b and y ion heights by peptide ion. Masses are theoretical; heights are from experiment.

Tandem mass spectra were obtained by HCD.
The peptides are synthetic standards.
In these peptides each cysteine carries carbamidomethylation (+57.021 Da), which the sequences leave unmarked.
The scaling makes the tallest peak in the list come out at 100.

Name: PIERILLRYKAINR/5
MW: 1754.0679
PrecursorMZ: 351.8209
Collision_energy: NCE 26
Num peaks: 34
175.12 19 y1
201.63 6 y3^2
211.14 4 b2
237.15 3 y4^2
248.65 6 b4^2
255.49 1 y6^3
289.16 100 y2
301.19 1 y5^2
305.19 3 b5^2
307.52 1 y7^3
331.22 7 b8^3
345.21 2 y8^3
361.73 4 b6^2
382.91 4 y9^3
385.57 2 b9^3
402.25 33 y3
418.27 1 b7^2
420.60 2 y10^3
428.27 13 b10^3
451.95 12 b11^3
460.77 2 y7^2
472.64 9 y11^3
473.28 12 y4
489.65 1 b12^3
515.65 77 y12^3
517.32 11 y8^2
573.86 6 y9^2
577.86 1 b9^2
601.38 1 y5
609.37 1 b5
630.40 2 y10^2
641.90 4 b10^2
677.42 1 b11^2
722.46 1 b6

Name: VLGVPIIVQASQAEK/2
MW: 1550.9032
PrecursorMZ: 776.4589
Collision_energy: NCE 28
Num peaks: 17
147.11 4 y1
213.16 18 b2
270.18 44 b3
276.16 2 y2
369.25 16 b4
475.25 1 y4
562.28 4 y5
579.39 1 b6
592.34 38 y11^2
633.32 5 y6
641.87 1 y12^2
761.38 8 y7
860.45 11 y8
973.53 11 y9
1086.62 1 y10
1183.67 100 y11
1339.76 6 y13

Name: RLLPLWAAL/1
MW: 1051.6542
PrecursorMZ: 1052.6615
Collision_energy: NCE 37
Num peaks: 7
270.19 99 b2
383.28 100 b3
593.41 56 b5
670.39 37 y6
779.49 43 b6
850.53 44 b7
921.57 38 b8

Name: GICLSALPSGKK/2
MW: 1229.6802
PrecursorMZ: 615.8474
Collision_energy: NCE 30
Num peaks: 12
147.11 32 y1
171.11 13 b2
331.14 49 b3
444.23 5 b4
516.31 59 y5
530.79 59 y10^2
602.30 4 b6
629.40 19 y6
700.44 30 y7
787.47 100 y8
900.55 48 y9
1060.58 29 y10

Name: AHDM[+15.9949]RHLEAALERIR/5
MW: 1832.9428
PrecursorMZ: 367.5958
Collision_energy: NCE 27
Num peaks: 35
175.12 9 y1
209.10 20 b2
222.66 7 y3^2
229.48 1 y5^3
253.16 1 y6^3
255.45 2 b6^3
276.84 1 y7^3
287.18 5 y4^2
288.20 3 y2
293.14 1 b7^3
314.14 1 b5^2
324.13 24 b3
336.16 7 b8^3
343.72 24 y5^2
357.55 4 y9^3
359.83 2 b9^3
379.24 40 y6^2
382.67 23 b6^2
403.24 3 y10^3
414.76 100 y7^2
439.21 5 b7^2
444.30 1 y3
455.27 2 y11^3
479.28 49 y8^2
503.73 7 b8^2
516.26 1 b13^3
535.82 10 y9^2
539.25 3 b9^2
542.62 2 y13^3
573.35 1 y4
574.77 2 b10^2
604.35 2 y10^2
627.27 1 b5
686.43 1 y5
764.33 1 b6

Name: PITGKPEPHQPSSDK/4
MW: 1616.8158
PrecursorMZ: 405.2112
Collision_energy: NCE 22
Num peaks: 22
147.11 11 y1
211.14 21 b2
249.16 8 b5^2
267.13 38 y5^2
312.19 4 b3
319.84 10 b9^3
331.16 9 y6^2
349.17 6 y3
362.21 9 b7^2
362.53 88 b10^3
374.51 22 y10^3
436.20 11 y4
448.22 37 y8^2
469.90 100 y13^3
479.26 51 b9^2
491.24 17 b14^3
507.59 49 y14^3
533.26 98 y5
543.29 16 b10^2
561.26 25 y10^2
661.32 6 y6
704.35 6 y13^2

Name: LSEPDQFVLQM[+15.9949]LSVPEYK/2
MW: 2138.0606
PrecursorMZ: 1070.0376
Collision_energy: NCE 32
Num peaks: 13
147.11 4 y1
201.12 2 b2
310.18 32 y2
536.27 100 y4
542.25 3 b5
635.34 6 y5
722.37 14 y6
835.46 8 y7
905.46 3 y15^2
982.49 4 y8
1029.53 3 b9
1223.63 9 y10
1322.70 10 y11

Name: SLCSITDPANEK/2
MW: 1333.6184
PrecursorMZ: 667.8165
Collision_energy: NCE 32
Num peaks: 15
147.11 5 y1
201.12 23 b2
276.16 3 y2
361.15 14 b3
390.20 11 y3
448.19 4 b4
461.24 3 y4
558.29 100 y5
567.76 3 y10^2
624.30 2 y11^2
673.32 13 y6
774.36 38 y7
887.45 15 y8
974.48 23 y9
1134.51 10 y10

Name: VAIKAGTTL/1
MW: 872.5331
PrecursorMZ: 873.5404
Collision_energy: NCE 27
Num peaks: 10
171.11 9 b2
284.20 33 b3
412.29 49 b4
483.33 100 b5
540.35 49 b6
590.35 93 y6
641.40 99 b7
703.43 50 y7
742.45 79 b8
774.47 10 y8